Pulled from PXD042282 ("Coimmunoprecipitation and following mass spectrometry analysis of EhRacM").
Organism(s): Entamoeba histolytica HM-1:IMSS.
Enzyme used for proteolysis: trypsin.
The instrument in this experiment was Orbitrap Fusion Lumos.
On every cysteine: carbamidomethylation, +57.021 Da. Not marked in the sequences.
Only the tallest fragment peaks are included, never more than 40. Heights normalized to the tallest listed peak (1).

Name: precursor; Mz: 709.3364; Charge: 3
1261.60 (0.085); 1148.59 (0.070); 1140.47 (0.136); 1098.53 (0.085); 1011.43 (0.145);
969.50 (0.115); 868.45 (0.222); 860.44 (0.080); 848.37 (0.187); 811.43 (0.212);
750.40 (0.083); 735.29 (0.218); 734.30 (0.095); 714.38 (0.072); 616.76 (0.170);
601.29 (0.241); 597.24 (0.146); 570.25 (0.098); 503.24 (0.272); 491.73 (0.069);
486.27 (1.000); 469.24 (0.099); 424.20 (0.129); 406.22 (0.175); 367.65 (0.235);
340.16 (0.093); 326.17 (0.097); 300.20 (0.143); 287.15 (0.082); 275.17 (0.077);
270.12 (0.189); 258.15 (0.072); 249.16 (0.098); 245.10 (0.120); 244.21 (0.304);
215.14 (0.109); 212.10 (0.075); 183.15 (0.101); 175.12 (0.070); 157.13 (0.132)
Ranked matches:
1. QWNDAHLYETGPIDPNQK [0.99]
Explained intensity: 68%
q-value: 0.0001
Species: Entamoeba histolytica
Residues the ladder does not order: Q1-L7, P15-N16, Q17-K18
Identified fragments:
1261.60 (0.085) "y11"; 1148.59 (0.070) "?"; 1140.47 (0.136) "b9-NH3"; 1098.53 (0.085) "y10"; 1011.43 (0.145) "b8-NH3";
969.50 (0.115) "y9"; 868.45 (0.222) "y8"; 860.44 (0.080) "?"; 848.37 (0.187) "b7-NH3"; 811.43 (0.212) "y7";
750.40 (0.083) "?"; 735.29 (0.218) "b6-NH3"; 734.30 (0.095) "b6-H2O"; 714.38 (0.072) "y6"; 616.76 (0.170) "?";
601.29 (0.241) "y5"; 597.24 (0.146) "b5-H2O"; 570.25 (0.098) "b9-H2O²⁺"; 503.24 (0.272) "?"; 491.73 (0.069) "?";
486.27 (1.000) "y4"; 469.24 (0.099) "y4-NH3"; 424.20 (0.129) "b7-H2O²⁺"; 406.22 (0.175) "y7²⁺"; 367.65 (0.235) "b6-H2O²⁺";
340.16 (0.093) "internal PNQ"; 326.17 (0.097) "internal PID"; 300.20 (0.143) "?"; 287.15 (0.082) "a2"; 275.17 (0.077) "y2";
270.12 (0.189) "?"; 258.15 (0.072) "y2-NH3"; 249.16 (0.098) "?"; 245.10 (0.120) "?"; 244.21 (0.304) "?";
215.14 (0.109) "?"; 212.10 (0.075) "internal PN"; 183.15 (0.101) "?"; 175.12 (0.070) "?"; 157.13 (0.132) "?"